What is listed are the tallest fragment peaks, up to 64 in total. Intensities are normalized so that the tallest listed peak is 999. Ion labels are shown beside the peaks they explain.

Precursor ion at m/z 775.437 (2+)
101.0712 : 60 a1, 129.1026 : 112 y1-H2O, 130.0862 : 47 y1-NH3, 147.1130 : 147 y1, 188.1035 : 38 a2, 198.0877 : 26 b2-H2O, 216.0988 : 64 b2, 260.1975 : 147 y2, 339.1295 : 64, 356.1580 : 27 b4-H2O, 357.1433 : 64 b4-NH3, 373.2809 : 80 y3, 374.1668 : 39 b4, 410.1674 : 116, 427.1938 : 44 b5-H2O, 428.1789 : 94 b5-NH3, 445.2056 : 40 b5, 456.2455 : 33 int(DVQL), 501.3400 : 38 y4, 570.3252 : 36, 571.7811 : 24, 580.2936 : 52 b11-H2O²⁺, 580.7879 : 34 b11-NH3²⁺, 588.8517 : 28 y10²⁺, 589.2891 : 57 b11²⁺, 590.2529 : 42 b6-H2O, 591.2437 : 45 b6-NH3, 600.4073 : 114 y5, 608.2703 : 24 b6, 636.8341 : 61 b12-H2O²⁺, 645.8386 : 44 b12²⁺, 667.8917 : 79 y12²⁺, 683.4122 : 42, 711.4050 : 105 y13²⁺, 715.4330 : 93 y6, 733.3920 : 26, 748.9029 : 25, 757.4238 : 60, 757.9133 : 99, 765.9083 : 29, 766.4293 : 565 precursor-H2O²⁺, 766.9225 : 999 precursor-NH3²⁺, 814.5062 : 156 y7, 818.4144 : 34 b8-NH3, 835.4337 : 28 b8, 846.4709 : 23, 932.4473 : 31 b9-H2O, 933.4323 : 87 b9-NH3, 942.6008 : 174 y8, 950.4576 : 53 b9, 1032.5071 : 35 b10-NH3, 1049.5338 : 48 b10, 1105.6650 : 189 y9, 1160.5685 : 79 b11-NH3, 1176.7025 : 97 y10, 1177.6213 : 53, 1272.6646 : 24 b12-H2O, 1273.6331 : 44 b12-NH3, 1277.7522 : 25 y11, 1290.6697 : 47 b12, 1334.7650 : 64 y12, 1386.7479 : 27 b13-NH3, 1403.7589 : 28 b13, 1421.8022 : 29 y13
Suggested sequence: QSGTAYKVDVQLLK
Confidence in the match: 0.99
Chemical formula: C69H116N18O22 | Monoisotopic mass: 1548.8512 Da | Backbone bonds with an ion: 13 of 13 | Source protein: S-layer protein (slp, Q6M088) | Observed mass: 1548.859 Da

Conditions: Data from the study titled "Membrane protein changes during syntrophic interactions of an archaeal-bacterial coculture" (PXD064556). The study covers Nitratidesulfovibrio vulgaris str. Hildenborough and Methanococcus maripaludis S2. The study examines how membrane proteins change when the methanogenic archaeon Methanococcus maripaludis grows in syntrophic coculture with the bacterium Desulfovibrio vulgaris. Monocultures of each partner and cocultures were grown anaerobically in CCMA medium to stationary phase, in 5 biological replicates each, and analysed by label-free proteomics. Conditions of this sample: treatment: monoculture; material: whole cells; medium: CCMA medium, anaerobic, 37 °C; time: stationary phase. The digesting enzyme was trypsin. Fragmentation by HCD; spectra measured on Orbitrap Exploris 480.